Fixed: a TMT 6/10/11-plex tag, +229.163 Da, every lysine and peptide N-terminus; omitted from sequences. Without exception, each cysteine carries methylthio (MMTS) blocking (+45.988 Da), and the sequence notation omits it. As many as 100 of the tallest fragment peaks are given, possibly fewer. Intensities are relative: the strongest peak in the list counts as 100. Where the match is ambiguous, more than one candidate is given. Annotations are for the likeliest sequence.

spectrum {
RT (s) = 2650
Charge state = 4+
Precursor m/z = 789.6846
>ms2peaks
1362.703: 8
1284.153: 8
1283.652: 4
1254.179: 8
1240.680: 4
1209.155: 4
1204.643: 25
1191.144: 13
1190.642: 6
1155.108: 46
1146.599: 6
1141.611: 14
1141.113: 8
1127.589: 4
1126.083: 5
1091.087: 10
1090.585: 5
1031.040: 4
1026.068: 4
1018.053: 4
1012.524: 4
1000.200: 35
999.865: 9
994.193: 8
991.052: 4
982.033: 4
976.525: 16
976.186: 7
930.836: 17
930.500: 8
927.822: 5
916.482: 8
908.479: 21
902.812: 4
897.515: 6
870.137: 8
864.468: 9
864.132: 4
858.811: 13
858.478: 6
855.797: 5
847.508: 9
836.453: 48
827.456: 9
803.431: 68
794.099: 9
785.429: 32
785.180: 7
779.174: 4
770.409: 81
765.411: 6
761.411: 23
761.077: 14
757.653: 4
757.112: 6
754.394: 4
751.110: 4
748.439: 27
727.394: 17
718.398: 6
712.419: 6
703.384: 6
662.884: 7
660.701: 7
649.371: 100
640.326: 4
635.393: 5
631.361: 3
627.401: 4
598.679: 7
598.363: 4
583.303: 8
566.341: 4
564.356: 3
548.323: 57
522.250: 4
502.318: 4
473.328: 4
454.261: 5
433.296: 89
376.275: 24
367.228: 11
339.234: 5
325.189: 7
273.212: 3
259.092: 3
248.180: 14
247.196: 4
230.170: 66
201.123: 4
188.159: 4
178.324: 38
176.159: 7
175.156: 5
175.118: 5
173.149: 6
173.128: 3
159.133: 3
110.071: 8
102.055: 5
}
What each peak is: 376.275 is y1+ +K | 433.296 is y2+ +G | 548.323 is y3+ +N[+0.9840] | 649.371 is y4+ +T | 325.189 is y4++ | 748.439 is y5+ +V | 847.508 is y6+ +V | 1362.703 is y11+ | 916.482 is y15++ | 858.478 is y20+++ | 930.500 is y22+++ +SE | 367.228 is b1+ +H | 454.261 is b2+ +S | 583.303 is b3+ +E | 640.326 is b4+ +G | 598.363 is b7++ +VKV | 662.884 is b8++ +E | 712.419 is b9++ +V | 897.515 is b12++ +VRD | 598.679 is b12+++ | 660.701 is b14+++ +GE | 1026.068 is b15++ +A | 1090.585 is b16++ +E | 727.394 is b16+++ | 1155.108 is b17++ +E | 770.409 is b17+++ | 1204.643 is b18++ +V | 803.431 is b18+++ | 1254.179 is b19++ +V | 836.453 is b19+++ | 870.137 is b20+++ +T | 908.479 is b21+++ +N[+0.9840] | 631.361 is y4-H2O+ | 982.033 is b14-NH3++ | 1146.599 is b17-NH3++ | 339.234 is a1+ | 785.180 is precursor-H2O++++ | 785.429 is precursor-NH3++++ | 173.128 is internal VT-CO | 201.123 is internal VT | 259.092 is internal EE | 102.055 is immonium E | 110.071 is immonium H | 230.170 is intact tag | 858.811 is y20+++ 13C | 930.836 is y22+++ 13C | 1091.087 is b16++ 13C
Match: HSEGVKVEVVRDGEAEEVVTN[+0.9840]GK (prob. 99%)
Elemental formula: C127[13C]12H230N33[15N]3O46
Explained intensity: 70%
Order not fixed by the main ion series: V5-V7, V10-D12, G13-E14

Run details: The analysed material came from Mus musculus. Sample details: strain: C57BL/6J; material: quadriceps muscle; extract: TiO2 phosphopeptide enrichment (acetyl-lysine flow-through); sex: female; mixed groups: young, aged, aged + Corylin, pooled reference. enzyme=trypsin. Spectra from Orbitrap Fusion Lumos.